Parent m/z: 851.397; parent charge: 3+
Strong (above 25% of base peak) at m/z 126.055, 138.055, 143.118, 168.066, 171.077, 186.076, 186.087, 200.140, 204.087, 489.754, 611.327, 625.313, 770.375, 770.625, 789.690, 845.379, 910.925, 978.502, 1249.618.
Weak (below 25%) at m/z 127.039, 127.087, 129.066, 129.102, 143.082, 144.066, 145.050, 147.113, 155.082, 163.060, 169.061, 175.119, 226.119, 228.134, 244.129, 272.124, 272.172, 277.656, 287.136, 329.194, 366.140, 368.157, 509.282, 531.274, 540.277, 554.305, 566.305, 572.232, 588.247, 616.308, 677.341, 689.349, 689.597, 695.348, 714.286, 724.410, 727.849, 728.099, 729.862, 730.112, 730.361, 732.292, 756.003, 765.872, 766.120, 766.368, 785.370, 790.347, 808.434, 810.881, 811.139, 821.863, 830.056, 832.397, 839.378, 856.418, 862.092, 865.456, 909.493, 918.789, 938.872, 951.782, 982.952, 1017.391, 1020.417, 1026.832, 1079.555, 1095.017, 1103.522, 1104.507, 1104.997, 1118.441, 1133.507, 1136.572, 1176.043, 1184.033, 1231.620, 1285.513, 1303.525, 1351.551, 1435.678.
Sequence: GQTGPM(ox)GSP(ox)GSQGEP(ox)GTP(ox)GIEGPAGHK (low); else GQTGP(ox)MGSP(ox)GSQGEP(ox)GTP(ox)GIEGPAGHK (very low)
Measured neutral mass: 2551.169 Da
Peak identities for the leading candidate: {"978.502": "y10", "1249.618": "y13", "845.379": "prec-18(3+)", "625.313": "y13(2+)", "489.754": "y10(2+)", "186.087": "b2", "789.690": "y25(3+)", "910.925": "y19(2+)", "566.305": "y6", "272.124": "P(ox)GT internal", "695.348": "y7", "1133.507": "y24(2+)", "1303.525": "b14", "572.232": "P(ox)GSQGE internal", "1104.997": "y23(2+)", "169.061": "b2-17", "1184.033": "y25(2+)", "714.286": "b8-18", "531.274": "y11-18(2+)", "982.952": "y21(2+)", "865.456": "y9", "287.136": "b3", "129.102": "y1-18", "616.308": "y13-18(2+)", "1136.572": "y12", "732.292": "b8", "509.282": "y5", "1285.513": "b14-18", "147.113": "y1", "756.003": "y24(3+)", "1435.678": "y15", "588.247": "b6", "808.434": "y8", "1079.555": "y11", "677.341": "y7-18", "226.119": "GPA internal", "540.277": "y11(2+)", "830.056": "prec-64(3+)"}

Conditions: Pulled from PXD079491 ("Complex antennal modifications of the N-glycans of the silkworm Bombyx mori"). Organism of origin: Bombyx mori. Experimental condition: extract: HILIC glycopeptide enrichment, trypsin in-solution digest. Peptides were produced with trypsin as the protease. Tandem mass spectra were obtained on Q Exactive HF by means of HCD fragmentation.